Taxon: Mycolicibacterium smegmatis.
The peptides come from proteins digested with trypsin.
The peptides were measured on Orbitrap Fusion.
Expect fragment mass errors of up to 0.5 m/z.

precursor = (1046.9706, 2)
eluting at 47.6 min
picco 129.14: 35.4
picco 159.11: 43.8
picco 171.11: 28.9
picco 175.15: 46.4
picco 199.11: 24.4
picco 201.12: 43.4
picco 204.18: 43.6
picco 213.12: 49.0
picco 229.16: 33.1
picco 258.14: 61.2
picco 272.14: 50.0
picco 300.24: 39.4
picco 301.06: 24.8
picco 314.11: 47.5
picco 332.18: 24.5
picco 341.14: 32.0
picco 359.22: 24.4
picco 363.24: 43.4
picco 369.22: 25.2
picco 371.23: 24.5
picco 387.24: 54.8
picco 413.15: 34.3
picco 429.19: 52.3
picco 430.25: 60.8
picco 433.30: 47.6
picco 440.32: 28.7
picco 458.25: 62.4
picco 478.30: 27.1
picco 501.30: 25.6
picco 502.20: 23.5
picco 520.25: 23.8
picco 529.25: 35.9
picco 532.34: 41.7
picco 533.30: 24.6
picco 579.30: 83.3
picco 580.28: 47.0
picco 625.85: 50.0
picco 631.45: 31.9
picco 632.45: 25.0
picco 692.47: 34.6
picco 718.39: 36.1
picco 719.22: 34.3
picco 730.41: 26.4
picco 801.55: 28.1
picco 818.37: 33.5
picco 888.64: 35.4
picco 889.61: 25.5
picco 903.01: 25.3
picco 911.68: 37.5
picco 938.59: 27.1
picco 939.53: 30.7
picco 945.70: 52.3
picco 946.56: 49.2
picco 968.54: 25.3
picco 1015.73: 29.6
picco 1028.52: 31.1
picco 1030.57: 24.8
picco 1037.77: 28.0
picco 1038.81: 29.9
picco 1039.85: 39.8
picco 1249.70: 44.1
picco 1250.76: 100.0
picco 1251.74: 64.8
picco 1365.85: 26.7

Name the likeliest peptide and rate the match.
VGDPTDDATEM(ox)GPVITDTSR, probability 99%

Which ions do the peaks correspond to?
y5 579.30; b3 272.14; y1 175.15; y3 363.24; y17^2 911.68; a2 129.14; y8 888.64; y6 692.47; parent-NH3^2 1038.81; parent-H2O^2 1037.77; y4 478.30; y8 isotope 889.61; b4 369.22

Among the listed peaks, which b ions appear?
b3 and b4.

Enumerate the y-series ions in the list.
y1, y3, y4, y5, y6, y8 and y17.

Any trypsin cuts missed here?
Zero missed sites.